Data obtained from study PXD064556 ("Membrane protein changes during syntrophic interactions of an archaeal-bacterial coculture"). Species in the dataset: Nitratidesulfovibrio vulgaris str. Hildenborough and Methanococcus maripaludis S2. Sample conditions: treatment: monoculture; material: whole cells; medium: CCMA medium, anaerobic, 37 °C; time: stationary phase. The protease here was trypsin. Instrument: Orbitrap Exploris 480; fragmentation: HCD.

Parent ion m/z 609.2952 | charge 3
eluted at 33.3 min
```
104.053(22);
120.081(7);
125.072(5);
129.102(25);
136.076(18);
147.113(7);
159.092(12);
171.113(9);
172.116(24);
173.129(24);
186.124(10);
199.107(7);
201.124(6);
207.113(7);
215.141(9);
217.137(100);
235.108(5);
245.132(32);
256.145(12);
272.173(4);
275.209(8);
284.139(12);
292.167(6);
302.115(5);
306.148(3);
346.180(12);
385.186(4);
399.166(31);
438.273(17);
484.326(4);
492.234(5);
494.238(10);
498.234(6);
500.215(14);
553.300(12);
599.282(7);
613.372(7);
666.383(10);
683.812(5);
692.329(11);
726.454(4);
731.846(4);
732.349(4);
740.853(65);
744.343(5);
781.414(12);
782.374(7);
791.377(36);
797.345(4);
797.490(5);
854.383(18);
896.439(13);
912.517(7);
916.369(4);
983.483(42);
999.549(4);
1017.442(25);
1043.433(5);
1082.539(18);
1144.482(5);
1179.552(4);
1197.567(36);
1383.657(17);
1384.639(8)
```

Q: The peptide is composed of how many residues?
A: Residues: 15.

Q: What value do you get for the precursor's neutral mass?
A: 1824.864 Da, found by subtracting 1.00728 from the m/z and multiplying the difference by 3.

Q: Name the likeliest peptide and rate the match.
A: MITPWDVSDDLDYKK (prob. 99%)

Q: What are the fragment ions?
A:
104.053  M immonium
129.102  y1-18
136.076  Y immonium
147.113  y1
159.092  W immonium
171.113  int TP-28
199.107  int TP
215.141  int IT
217.137  a2
245.132  b2
256.145  int PW-28
275.209  y2
284.139  int PW
292.167  int YK
302.115  int WD
346.180  b3
385.186  int TPW
399.166  int PWD
438.273  y3
492.234  y8^2
494.238  y12^3
498.234  int PWDV
500.215  int TPWD
553.300  y4
599.282  y10^2
666.383  y5
683.812  y11-17^2
692.329  y11^2
731.846  y12-18^2
732.349  y12-18^2 iso1
740.853  y12^2
744.343  b6
781.414  y6
782.374  y13-18^2
791.377  y13^2
896.439  y7
1082.539  y9
1179.552  y10-18
1197.567  y10
1383.657  y11